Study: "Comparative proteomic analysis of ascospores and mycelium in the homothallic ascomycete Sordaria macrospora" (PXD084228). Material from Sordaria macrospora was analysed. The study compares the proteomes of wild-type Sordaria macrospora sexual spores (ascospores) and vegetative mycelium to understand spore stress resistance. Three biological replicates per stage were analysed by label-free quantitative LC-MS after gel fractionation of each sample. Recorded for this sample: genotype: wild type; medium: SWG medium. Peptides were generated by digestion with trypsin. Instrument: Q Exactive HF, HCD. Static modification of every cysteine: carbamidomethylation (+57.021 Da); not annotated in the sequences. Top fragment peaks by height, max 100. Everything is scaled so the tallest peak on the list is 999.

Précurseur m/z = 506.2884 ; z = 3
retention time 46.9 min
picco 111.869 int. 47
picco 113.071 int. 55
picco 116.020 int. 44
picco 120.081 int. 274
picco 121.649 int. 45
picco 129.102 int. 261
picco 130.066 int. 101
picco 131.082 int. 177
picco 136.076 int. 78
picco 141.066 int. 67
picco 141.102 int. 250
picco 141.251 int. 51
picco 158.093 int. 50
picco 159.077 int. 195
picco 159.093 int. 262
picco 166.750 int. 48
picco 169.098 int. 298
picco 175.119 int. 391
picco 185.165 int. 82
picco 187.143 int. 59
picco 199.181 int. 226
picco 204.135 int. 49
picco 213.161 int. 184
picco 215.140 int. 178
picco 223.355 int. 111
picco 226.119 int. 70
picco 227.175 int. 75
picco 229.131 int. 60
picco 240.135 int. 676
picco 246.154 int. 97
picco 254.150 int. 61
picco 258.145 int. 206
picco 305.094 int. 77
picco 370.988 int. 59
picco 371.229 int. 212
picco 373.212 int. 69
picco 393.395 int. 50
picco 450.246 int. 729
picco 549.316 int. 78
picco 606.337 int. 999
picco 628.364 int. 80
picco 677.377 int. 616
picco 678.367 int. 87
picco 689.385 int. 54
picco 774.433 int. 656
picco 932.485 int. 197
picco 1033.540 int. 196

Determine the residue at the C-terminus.
It is arginine (R).

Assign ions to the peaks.
120.081: imm(F), 131.082: a2, 141.066: b2-18, 141.102: int PA-28, 158.093: y1-17, 159.077: b2, 169.098: int PA, 175.119: y1, 185.165: int VI-28, 187.143: int IT-28, 199.181: int II-28, 213.161: int VI, 215.140: int IT, 226.119: int PAG, 227.175: int II, 229.131: y2-17, 240.135: b3-18, 246.154: y2, 258.145: b3, 371.229: b4, 450.246: y4, 549.316: y5, 606.337: y6, 677.377: y7, 774.433: y8, 932.485: y10, 1033.540: y11

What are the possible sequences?
GTVIITGTPAGVGFAR, confident

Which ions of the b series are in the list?
b2, b3 and b4.

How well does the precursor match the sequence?
By calculation the m/z is 506.2876, which means an error of +1.6 ppm.

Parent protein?
Fumarylacetoacetase-like C-terminal domain-containing protein (SMACR_01852, A0A8S9A0D3), residues 245 to 260.

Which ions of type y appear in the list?
y1, y2, y4, y5, y6, y7, y8, y10 and y11.